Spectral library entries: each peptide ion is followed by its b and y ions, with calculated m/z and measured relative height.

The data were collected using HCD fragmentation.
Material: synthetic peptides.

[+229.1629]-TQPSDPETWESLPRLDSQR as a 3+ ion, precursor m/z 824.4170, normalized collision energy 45
175.119 709 <y1>; 303.178 60 <y2>; 331.218 579 <b1>; 390.210 879 <y3>;
436.241 60 <y7 2+>; 459.276 719 <b2>; 492.783 20 <y8 2+>; 505.237 90 <y4>;
536.299 110 <y9 2+>; 556.329 30 <b3>; 618.321 100 <y5>; 643.361 100 <b4>;
693.860 20 <y11 2+>; 744.384 60 <y12 2+>; 758.388 999 <b5>; 808.905 10 <y13 2+>;
855.441 170 <b6>; 857.431 220 <y14 2+>; 871.474 30 <y7>; 984.484 130 <b7>;
1041.521 40 <b16 2+>; 1071.591 50 <y9>; 1085.531 60 <b8>; 1271.611 10 <b9>;
1697.822 20 <b13>

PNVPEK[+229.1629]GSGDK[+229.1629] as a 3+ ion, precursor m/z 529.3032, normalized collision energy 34
212.103 360 <b2>; 311.171 130 <b3>; 376.276 50 <y1>; 525.321 60 <y6 2+>;
548.324 30 <y3>; 589.843 50 <y7 2+>; 635.356 10 <y4>; 638.369 999 <y8 2+>;
687.903 100 <y9 2+>; 692.378 40 <y5>; 744.925 60 <y10 2+>

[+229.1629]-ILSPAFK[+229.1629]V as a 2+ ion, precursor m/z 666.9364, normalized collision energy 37
343.254 999 <b1>; 395.755 40 <y5 2+>; 456.338 669 <b2>; 475.344 280 <y2>;
543.370 679 <b3>; 608.397 360 <b7 2+>; 622.413 240 <y3>; 640.423 10 <b4>;
693.450 80 <y4>; 711.460 130 <b5>; 790.502 819 <y5>; 858.529 110 <b6>;
877.534 470 <y6>; 990.619 470 <y7>

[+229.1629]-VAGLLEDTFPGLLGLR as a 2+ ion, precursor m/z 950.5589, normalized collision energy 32
175.119 230 <y1>; 288.203 10 <y2>; 329.239 769 <b1>; 345.224 90 <y3>;
400.276 490 <b2>; 457.297 310 <b3>; 458.309 110 <y4>; 570.381 529 <b4>;
571.393 90 <y5>; 628.414 30 <y6>; 683.465 350 <b5>; 722.414 10 <y13 2+>;
725.467 370 <y7>; 812.508 280 <b6>; 872.535 140 <y8>; 927.535 819 <b7>;
973.583 999 <y9>; 1028.583 210 <b8>; 1088.610 310 <y10>; 1175.651 350 <b9>;
1217.652 370 <y11>; 1329.725 40 <b11>; 1330.737 410 <y12>; 1442.809 60 <b12>;
1443.821 120 <y13>; 1500.842 330 <y14>; 1555.893 60 <b13>; 1571.879 609 <y15>;
1612.915 20 <b14>; 1725.999 60 <b15>

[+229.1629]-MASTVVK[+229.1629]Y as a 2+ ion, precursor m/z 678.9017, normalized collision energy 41
182.081 80 <y1>; 361.211 899 <b1>; 432.248 519 <b2>; 519.280 599 <b3>;
539.339 649 <y2>; 588.365 100 <b7 2+>; 620.328 999 <b4>; 638.407 450 <y3>;
719.396 909 <b5>; 737.476 150 <y4>; 818.464 460 <b6>; 838.524 90 <y5>;
925.556 150 <y6>; 996.593 240 <y7>

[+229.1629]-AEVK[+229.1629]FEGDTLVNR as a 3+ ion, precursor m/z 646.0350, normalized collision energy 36
175.119 718 <y1>; 289.162 62 <y2>; 301.207 156 <b1>; 388.230 62 <y3>;
430.250 250 <b2>; 443.792 156 <b4 2+>; 501.314 94 <y4>; 517.326 125 <b5 2+>;
529.318 94 <b3>; 581.847 312 <b6 2+>; 602.362 812 <y5>; 610.358 125 <b7 2+>;
667.871 999 <b8 2+>; 704.393 219 <y10 2+>; 718.395 624 <b9 2+>; 753.927 219 <y11 2+>;
774.410 312 <y7>; 774.937 531 <b10 2+>; 818.449 156 <y12 2+>; 824.472 187 <b11 2+>;
881.493 375 <b12 2+>; 903.453 125 <y8>; 1050.521 187 <y9>

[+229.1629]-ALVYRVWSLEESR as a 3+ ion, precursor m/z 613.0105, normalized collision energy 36
175.119 350 <y1>; 262.151 999 <y2>; 301.207 150 <b1>; 391.194 160 <y3>;
414.291 170 <b2>; 416.766 240 <b5 2+>; 453.719 20 <y7 2+>; 466.300 40 <b6 2+>;
513.360 370 <b3>; 520.236 100 <y4>; 559.340 50 <b7 2+>; 581.304 30 <y9 2+>;
602.856 140 <b8 2+>; 633.320 120 <y5>; 659.398 170 <b9 2+>; 662.836 20 <y10 2+>;
676.423 120 <b4>; 712.370 50 <y11 2+>; 720.352 340 <y6>; 723.919 529 <b10 2+>;
768.912 100 <y12 2+>; 788.440 749 <b11 2+>; 831.956 170 <b12 2+>; 906.432 320 <y7>;
1005.500 210 <y8>; 1204.704 20 <b8>

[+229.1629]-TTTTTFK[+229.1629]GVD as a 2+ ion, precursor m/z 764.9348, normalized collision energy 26
331.218 160 <b1>; 432.266 70 <b2>; 533.313 60 <b3>; 620.371 330 <b7 2+>;
634.361 60 <b4>; 647.393 60 <y4>; 648.882 150 <b8 2+>; 698.416 999 <b9 2+>;
735.409 80 <b5>; 794.461 70 <y5>; 882.477 60 <b6>; 895.509 110 <y6>;
996.556 120 <y7>; 1097.604 130 <y8>; 1198.652 220 <y9>

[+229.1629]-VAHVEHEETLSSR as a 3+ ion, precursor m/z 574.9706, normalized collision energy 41
175.119 220 <y1>; 262.151 70 <y2>; 269.171 460 <b3 2+>; 318.705 40 <b4 2+>;
329.239 300 <b1>; 349.183 90 <y3>; 383.226 130 <b5 2+>; 400.276 789 <b2>;
451.756 120 <b6 2+>; 462.267 90 <y4>; 479.733 180 <y8 2+>; 516.277 80 <b7 2+>;
537.335 999 <b3>; 563.315 270 <y5>; 580.799 80 <b8 2+>; 631.322 20 <b9 2+>;
636.403 280 <b4>; 662.318 30 <y11 2+>; 692.357 390 <y6>; 765.446 330 <b5>;
821.400 589 <y7>; 958.459 270 <y8>; 1087.501 150 <y9>; 1186.570 60 <y10>

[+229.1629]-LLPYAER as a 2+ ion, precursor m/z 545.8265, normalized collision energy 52
175.119 759 <y1>; 304.162 70 <y2>; 343.254 999 <b1>; 375.199 60 <y3>;
456.338 709 <b2>; 538.262 30 <y4>; 553.391 30 <b3>; 635.315 80 <y5>;
716.454 20 <b4>; 748.399 20 <y6>

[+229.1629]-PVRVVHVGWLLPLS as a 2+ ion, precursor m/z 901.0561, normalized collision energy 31
110.071 10 <imm(H)>; 219.134 20 <y2>; 316.187 250 <y3>; 429.271 60 <y4>;
508.832 60 <b7 2+>; 537.343 80 <b8 2+>; 630.382 370 <b9 2+>; 686.924 919 <b10 2+>;
743.466 999 <b11 2+>; 791.993 80 <b12 2+>; 848.535 140 <b13 2+>; 917.588 40 <b6>;
1016.657 50 <b7>; 1372.841 30 <b10>; 1485.926 80 <b11>

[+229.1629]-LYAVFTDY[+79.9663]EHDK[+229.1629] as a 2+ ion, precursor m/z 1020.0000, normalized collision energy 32
343.254 450 <b1>; 376.276 999 <y1>; 491.303 230 <y2>; 506.318 450 <b2>;
577.355 569 <b3>; 628.362 220 <y3>; 676.423 639 <b4>; 823.492 240 <b5>;
924.539 90 <b6>; 1000.434 250 <y5>; 1039.566 190 <b7>; 1115.461 110 <y6>;
1216.508 190 <y7>; 1363.577 390 <y8>; 1411.638 100 <b9>; 1462.645 120 <y9>;
1533.682 110 <y10>; 1663.724 240 <b11>; 1696.746 130 <y11>

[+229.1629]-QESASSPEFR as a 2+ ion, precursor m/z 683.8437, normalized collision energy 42
175.119 669 <y1>; 322.187 999 <y2>; 358.229 370 <b1>; 451.230 10 <y3>;
487.271 220 <b2>; 548.283 120 <y4>; 574.303 170 <b3>; 635.315 40 <y5>;
645.341 160 <b4>; 722.347 40 <y6>; 732.373 160 <b5>; 793.384 40 <y7>;
819.405 150 <b6>; 880.416 110 <y8>; 1009.458 70 <y9>; 1045.500 60 <b8>

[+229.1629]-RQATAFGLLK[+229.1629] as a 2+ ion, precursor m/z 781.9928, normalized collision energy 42
376.276 999 <y1>; 386.271 490 <b1>; 452.764 40 <b6 2+>; 481.274 40 <b7 2+>;
489.360 280 <y2>; 514.330 80 <b2>; 585.367 60 <b3>; 602.444 70 <y3>;
659.465 250 <y4>; 686.415 50 <b4>; 757.452 60 <b5>; 806.534 120 <y5>;
877.571 110 <y6>; 961.542 90 <b7>; 978.619 80 <y7>; 1074.626 80 <b8>;
1187.710 70 <b9>